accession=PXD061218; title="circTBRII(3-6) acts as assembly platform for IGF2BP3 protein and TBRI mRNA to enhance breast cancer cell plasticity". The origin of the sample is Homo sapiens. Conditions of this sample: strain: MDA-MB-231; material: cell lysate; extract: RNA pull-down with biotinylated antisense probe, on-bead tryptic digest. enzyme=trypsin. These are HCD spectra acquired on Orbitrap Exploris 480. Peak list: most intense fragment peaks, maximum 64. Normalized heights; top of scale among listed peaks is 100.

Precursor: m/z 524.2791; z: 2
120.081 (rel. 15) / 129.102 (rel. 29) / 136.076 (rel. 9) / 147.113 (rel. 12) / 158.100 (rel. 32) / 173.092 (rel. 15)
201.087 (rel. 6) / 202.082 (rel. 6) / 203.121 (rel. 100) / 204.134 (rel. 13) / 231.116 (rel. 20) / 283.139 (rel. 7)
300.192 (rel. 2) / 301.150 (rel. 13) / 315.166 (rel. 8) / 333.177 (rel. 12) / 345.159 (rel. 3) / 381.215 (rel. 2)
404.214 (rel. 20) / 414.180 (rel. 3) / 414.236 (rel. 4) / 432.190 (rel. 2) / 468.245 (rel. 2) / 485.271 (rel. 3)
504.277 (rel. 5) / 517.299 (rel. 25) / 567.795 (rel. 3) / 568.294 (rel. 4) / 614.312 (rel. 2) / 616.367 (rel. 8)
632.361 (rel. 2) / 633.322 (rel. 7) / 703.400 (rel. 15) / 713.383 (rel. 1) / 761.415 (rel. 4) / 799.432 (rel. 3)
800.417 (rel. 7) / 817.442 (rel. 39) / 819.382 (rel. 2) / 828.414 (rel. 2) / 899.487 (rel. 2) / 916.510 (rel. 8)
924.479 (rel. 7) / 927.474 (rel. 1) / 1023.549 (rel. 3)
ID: MVNSVLAEGK
Match confidence: 0.99
Molecular formula: C44H78N12O15S
Theoretical neutral mass: 1046.5430 Da
Share of listed intensity explained: 78%
Cleavages seen: 9 of 9
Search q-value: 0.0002
Protein: F-box DNA helicase 1 (FBH1, Q8NFZ0)
Location: 538-547
Species: Homo sapiens
Observed mass: 1046.544 Da
Peptide ends: one end was not made by the enzyme
Residues whose order the peaks leave open: none
Peak identities: y1-H2O at 129.10, y1 at 147.11, int(AE-CO) at 173.09, int(AE) at 201.09, int(NS) at 202.08, a2 at 203.12, y2 at 204.13, b2 at 231.12, int(VNS-H2O) at 283.14, int(SVL) at 300.19, int(VNS) at 301.15, y3-H2O at 315.17, y3 at 333.18, b3 at 345.16, y4 at 404.21, b4-H2O at 414.18, int(NSVL) at 414.24, b4 at 432.19, y5 at 517.30, y6 at 616.37, y7 at 703.40, y8-H2O at 799.43, y8-NH3 at 800.42, y8 at 817.44, y9-NH3 at 899.49, y9 at 916.51